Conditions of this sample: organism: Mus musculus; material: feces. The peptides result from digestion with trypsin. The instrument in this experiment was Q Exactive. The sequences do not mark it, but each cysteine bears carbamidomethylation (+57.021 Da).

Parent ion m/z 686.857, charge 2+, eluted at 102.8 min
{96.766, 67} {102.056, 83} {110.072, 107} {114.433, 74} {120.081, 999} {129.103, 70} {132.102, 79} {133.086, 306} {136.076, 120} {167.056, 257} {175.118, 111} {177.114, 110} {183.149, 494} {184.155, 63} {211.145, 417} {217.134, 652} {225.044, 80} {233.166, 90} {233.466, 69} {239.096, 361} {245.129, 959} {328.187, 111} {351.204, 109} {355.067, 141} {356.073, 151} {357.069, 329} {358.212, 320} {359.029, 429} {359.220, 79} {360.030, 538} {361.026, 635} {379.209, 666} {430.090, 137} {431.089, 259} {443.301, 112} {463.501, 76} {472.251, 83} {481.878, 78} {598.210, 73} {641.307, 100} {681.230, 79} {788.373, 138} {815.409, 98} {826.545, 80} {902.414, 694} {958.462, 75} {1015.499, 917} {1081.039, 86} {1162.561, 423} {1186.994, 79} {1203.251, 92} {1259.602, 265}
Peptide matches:
  LPFLNFFDGFR, almost certain
Elemental formula: C69H93N15O15
Monoisotopic mass: 1371.6976 Da
Explained intensity: 54%
Observed mass: 1371.699 Da
Annotated peaks:
mz,ion
120.08,Imm-F
175.12,y1
183.15,a2
211.15,b2
217.13,internal-PF-CO
245.13,internal-PF
358.21,b3
379.21,y3
472.25,internal-PFLN
641.31,y5
788.37,y6
902.41,y7
1015.50,y8
1162.56,y9